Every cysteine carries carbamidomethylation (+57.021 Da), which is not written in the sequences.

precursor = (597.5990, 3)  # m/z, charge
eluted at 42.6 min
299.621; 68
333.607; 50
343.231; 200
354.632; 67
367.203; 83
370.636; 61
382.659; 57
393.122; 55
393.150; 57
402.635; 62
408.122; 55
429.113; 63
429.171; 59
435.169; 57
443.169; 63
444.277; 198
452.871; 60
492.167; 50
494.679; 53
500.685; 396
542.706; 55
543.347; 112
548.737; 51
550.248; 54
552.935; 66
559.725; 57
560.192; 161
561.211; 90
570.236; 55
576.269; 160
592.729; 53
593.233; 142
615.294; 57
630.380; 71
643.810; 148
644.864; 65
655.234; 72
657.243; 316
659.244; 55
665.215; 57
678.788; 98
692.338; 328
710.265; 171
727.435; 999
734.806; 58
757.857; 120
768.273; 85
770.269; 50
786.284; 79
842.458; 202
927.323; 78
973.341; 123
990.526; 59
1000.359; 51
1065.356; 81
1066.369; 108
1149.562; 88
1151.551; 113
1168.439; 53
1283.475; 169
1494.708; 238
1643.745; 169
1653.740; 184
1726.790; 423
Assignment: MM[+15.9949]EPHCFDPSVTPVK - uncertain, 50%; alternatively M[+15.9949]MEPHCFDPSVTPVK - uncertain, 45%
These differ only in where the modification sits.
Measured neutral mass: 1789.775 Da
Annotation (first sequence): 343.231 [y3]; 444.277 [y4]; 543.347 [y5]; 630.380 [y6]; 727.435 [y7]; 842.458 [y8]; 1149.562 [y10]; 643.810 [y11++]; 692.338 [y12++]; 408.122 [b3]; 1494.708 [y13-H2O]; 1000.359 [b8-CH4SO]; 576.269 [precursor-CH4SO+++]; 560.192 [int(HCFD)]; 657.243 [int(PHCFD)]

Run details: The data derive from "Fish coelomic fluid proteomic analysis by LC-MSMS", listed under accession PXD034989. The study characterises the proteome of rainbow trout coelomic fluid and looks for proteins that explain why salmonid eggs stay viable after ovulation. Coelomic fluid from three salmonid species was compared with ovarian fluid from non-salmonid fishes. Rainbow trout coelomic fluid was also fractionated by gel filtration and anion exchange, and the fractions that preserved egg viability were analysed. Digestion enzyme: trypsin. Analysis was carried out on timsTOF Pro.